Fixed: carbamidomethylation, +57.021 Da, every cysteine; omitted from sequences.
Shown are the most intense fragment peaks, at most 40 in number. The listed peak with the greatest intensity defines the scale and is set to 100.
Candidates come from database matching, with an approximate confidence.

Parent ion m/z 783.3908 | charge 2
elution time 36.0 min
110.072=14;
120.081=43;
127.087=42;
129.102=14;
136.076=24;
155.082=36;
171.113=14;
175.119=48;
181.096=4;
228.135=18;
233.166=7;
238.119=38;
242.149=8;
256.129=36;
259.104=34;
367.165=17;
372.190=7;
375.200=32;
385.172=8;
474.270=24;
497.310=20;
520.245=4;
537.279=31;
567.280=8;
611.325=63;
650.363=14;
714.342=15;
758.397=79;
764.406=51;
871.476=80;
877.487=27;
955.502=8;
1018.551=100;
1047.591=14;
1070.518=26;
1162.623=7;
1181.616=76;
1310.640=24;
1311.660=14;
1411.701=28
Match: GPTEYFLFHVAER
Assignment confidence: very high, 99%
Alternative assignments: n/a
Molecular formula: C74H104N18O20
Theoretical neutral mass: 1564.7674 Da
Share of listed intensity explained: 73%
Protein match: Translation initiation factor (LMXM_17_1290, E9ARA1)
Protein positions: 414-426
Peak labels:
ion	m/z
y8	1018.551
y7	871.476
y6	758.397
y9	1181.616
y5	611.325
y1	175.119
immonium F	120.081
a2	127.087
b3-H2O	238.119
b2	155.082
b3	256.129
y3	375.200
y11	1411.701
immonium Y	136.076
y10	1310.640
y4	474.270
a3	228.135
b4-H2O	367.165
immonium H	110.072
internal-VA	171.113
b4	385.172

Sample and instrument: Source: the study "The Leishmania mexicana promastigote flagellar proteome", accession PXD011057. The specimen is from Leishmania mexicana MHOM/GT/2001/U1103. Recorded for this sample: run type: fraction series; time: promastigote stage; material: deflagellated cell bodies; extract: detergent-soluble (1% octylglucoside supernatant); fraction: gel slice 3. For digestion, trypsin was used. Instrument for these spectra: Q Exactive.